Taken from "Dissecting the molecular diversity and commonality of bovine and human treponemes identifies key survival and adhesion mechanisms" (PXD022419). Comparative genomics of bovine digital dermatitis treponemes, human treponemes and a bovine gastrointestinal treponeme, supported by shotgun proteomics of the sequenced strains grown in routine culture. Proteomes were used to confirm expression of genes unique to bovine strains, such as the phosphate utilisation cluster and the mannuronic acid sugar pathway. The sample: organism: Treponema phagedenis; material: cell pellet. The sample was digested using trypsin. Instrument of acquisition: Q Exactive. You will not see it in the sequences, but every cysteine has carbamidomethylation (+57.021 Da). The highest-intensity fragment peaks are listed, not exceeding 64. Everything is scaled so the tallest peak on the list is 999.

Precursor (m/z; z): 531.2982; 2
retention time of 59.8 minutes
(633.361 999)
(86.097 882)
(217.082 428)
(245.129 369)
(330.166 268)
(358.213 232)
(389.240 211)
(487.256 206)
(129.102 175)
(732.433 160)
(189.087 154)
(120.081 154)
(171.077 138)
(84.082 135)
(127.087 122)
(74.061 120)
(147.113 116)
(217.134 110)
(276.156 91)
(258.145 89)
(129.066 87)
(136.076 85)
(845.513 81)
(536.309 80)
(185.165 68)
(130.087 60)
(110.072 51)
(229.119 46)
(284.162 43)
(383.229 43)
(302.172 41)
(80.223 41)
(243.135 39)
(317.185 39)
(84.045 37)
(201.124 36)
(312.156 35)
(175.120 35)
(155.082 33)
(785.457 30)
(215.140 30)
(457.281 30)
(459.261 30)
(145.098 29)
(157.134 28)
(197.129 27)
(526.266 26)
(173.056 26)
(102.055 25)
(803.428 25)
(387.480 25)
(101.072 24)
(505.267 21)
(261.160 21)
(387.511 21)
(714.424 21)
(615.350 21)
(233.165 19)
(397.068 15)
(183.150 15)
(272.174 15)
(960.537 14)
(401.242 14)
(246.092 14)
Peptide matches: {"TDLVPFLEK": "99%"}
Molecular formula: C50H80N10O15
Precursor error: +1.3 ppm
Share of listed intensity explained: 84%
Backbone bonds with an ion: 8 of 8
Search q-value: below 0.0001
Protein: Ion-translocating oxidoreductase complex subunit C (rnfC, A0A0B7GX01)
Residues the ladder does not order: none
Annotation: 633.361 = y5, 86.097 = imm(L/I), 217.082 = b2, 245.129 = int PF, 330.166 = b3, 358.213 = int PFL, 389.240 = y3, 487.256 = int PFLE, 129.102 = y1-H2O, 732.433 = y6, 189.087 = a2, 120.081 = imm(F), 84.082 = imm(K-NH3), 74.061 = a1, 147.113 = y1, 217.134 = int PF-CO, 276.156 = y2, 258.145 = y2-H2O, 845.513 = y7, 536.309 = y4, 130.087 = y1-NH3, 229.119 = int DL, 302.172 = a3, 243.135 = int LE, 317.185 = y5 2+, 84.045 = imm(E-H2O), 201.124 = int DL-CO, 312.156 = b3-H2O, 215.140 = int LE-CO, 457.281 = int LVPF, 197.129 = int VP, 102.055 = imm(E), 261.160 = int FL, 714.424 = y6-H2O, 615.350 = y5-H2O, 233.165 = int FL-CO, 960.537 = y8